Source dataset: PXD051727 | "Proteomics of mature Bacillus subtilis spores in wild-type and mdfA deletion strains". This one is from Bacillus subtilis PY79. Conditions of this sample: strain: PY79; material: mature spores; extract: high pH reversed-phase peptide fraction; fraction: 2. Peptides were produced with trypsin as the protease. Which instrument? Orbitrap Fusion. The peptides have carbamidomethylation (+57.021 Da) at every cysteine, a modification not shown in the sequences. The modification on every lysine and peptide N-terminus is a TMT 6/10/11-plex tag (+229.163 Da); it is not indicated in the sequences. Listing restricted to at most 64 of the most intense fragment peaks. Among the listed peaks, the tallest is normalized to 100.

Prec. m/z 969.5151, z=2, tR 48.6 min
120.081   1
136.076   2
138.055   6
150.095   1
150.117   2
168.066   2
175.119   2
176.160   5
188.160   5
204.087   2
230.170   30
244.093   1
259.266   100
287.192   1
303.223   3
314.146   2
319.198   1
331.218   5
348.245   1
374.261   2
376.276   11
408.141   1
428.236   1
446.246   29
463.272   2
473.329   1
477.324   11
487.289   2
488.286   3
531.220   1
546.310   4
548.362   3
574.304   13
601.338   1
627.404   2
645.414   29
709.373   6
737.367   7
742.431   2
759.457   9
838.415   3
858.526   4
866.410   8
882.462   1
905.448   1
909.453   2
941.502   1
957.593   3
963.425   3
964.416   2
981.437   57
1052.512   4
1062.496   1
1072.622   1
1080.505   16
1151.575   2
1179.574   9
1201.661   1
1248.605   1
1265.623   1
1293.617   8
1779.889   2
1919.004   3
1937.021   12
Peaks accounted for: 376.276 y1, 477.324 y2, 548.362 y3, 645.414 y4, 759.457 y5, 858.526 y6, 957.593 y7, 1072.622 y8, 1201.661 y9, 601.338 y9^2, 331.218 b1, 446.246 b2, 574.304 b3, 737.367 b4, 866.410 b5, 981.437 b6, 1080.505 b7, 1179.574 b8, 1293.617 b9, 627.404 y4-H2O, 742.431 y5-NH3, 428.236 b2-H2O, 963.425 b6-H2O, 964.416 b6-NH3, 1062.496 b7-H2O, 303.223 a1, 546.310 a3, 709.373 a4, 838.415 a5, 1052.512 a7, 1151.575 a8, 1265.623 a9, 244.093 DQ internal, 408.141 YED internal, 136.076 Imm-Y, 230.170 whole tag
Best match: TDQYEDVVNPATK, very high
Elemental formula: C79[13C]8H138N18[15N]2O29
Precursor error: +0.5 ppm
Explained intensity: 64%
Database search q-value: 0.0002
Organism: Bacillus subtilis
Stretches of unproven order: none